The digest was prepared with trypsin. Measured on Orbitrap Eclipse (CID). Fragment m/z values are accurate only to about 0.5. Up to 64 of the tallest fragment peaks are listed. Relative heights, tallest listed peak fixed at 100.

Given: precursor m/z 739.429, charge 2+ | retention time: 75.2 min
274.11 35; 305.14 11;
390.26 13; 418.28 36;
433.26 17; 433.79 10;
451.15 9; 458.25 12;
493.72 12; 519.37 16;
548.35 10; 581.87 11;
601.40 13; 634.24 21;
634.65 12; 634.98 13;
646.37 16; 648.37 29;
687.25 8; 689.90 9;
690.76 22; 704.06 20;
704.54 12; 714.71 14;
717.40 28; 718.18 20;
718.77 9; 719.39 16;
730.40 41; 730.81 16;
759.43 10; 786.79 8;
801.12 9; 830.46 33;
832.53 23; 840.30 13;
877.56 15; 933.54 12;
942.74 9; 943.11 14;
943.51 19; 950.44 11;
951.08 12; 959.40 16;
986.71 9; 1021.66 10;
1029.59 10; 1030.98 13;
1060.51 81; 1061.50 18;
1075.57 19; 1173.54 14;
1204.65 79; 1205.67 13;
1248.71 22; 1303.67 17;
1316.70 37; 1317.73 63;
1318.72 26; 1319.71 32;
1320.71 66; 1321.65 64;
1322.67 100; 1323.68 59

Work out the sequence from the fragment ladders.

From precursor m/z 739.429 and charge 2+, the neutral mass comes to 1476.843 Da.

y-ion ladder, read starting at the C-terminus, from H2O plus a proton (19.018):
y2 274.11: +255.09 = perhaps R + V (order unknown)
y(n) 646.37: +372.26 = a gap consistent with W + W
y(n) 759.43: +113.06 = L/I
y(n) 830.46: +71.03 = A
y(n) 959.40: +128.94 = E
y(n) 1060.51: +101.11 = T
Difference between MH+ and the last y ion: 417.34 = L/I with the terminal +304.21

b series, N-terminal residue first, counted from a proton (1.007):
b1 418.28: +417.27 = L/I with the terminal +304.21
b2 519.37: +101.09 = T
b3 648.37: +129.00 = E
b4 719.39: +71.02 = A
b5 832.53: +113.14 = L/I
b6 933.54: +101.01 = T
b8 1075.57: +142.03 = a gap consistent with A + A
b9 1204.65: +129.08 = E
b10 1303.67: +99.02 = V
(MH+ - H2O) less the final b ion: 156.17 = R

Reading, N- to C-terminus: (tmtpro)-LTEALT<gap 142.03>EVR (unresolved stretches are given as masses). L = Leu or Ile.

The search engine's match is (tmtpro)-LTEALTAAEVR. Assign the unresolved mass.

The gap of 142.03 is AA, calculated 142.074.
Peptide mass: 1476.847 Da (calculated).

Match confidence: 0.99
Assigned peaks:
mz,ion
274.11,y(2)
390.26,a(1)
418.28,b(1)
519.37,b(2)
646.37,y(6)
648.37,b(3)
719.39,b(4)
730.40,precursor-H2O++
759.43,y(7)
830.46,y(8)
832.53,b(5)
933.54,b(6)
959.40,y(9)
1060.51,y(10)
1061.50,y(10) isotope
1075.57,b(8)
1204.65,b(9)
1205.67,b(9) isotope
1303.67,b(10)